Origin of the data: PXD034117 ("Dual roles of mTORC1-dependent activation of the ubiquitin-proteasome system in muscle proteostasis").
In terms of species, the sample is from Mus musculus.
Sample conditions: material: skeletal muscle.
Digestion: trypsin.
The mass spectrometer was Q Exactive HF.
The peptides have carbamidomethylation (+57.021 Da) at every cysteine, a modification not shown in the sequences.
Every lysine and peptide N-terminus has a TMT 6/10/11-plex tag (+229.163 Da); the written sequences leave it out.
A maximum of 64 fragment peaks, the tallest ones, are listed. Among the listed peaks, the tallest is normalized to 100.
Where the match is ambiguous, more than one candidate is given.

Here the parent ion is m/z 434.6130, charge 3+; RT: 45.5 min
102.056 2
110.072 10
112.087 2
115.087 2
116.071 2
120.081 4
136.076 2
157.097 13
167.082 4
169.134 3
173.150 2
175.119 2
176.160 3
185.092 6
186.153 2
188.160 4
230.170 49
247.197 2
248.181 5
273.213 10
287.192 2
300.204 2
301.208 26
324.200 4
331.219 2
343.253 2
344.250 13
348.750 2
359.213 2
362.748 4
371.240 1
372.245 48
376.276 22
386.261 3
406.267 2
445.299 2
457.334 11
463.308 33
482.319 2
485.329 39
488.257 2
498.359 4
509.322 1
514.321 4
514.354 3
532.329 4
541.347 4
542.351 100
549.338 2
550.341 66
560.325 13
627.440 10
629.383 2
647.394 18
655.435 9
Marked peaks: 376.276: y(1), 463.308: y(2), 550.341: y(3), 647.394: y(4), 324.200: y(4)^2+, 301.208: b(1), 372.245: b(2), 485.329: b(3), 542.351: b(4), 655.435: b(5), 445.299: y(2)-H2O, 532.329: y(3)-H2O, 629.383: y(4)-H2O, 273.213: a(1), 344.250: a(2), 457.334: a(3), 514.354: a(4), 627.440: a(5), 157.097: internal-PS-CO, 167.082: internal-PS-H2O, 185.092: internal-PS, 230.170: cleaved tag
Top hit: AALGLPSSK (confidence 99%)
Theoretical neutral mass: 1300.8120 Da
Precursor mass error: +3.9 ppm
Bond coverage: 8 of 8
Protein match: Obscurin (Obscn, A2AAJ9)
Position in protein: 697-705
Stretches of unproven order: none